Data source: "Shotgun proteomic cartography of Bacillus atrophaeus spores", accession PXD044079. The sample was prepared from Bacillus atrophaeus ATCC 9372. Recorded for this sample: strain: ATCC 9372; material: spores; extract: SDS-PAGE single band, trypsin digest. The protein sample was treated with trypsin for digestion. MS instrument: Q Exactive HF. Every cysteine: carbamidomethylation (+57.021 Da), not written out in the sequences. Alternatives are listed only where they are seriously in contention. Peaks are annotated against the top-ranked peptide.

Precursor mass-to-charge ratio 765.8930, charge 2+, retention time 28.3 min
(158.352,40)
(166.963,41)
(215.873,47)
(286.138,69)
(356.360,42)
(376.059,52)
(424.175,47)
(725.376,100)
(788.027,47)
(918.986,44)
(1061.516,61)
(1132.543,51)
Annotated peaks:
1061.516 y10
1132.543 y11 +A
286.138 b3 +GVE
Proposed peptide: GVELASEQAKENGAK
How sure: weak
Neutral mass: 1529.771 Da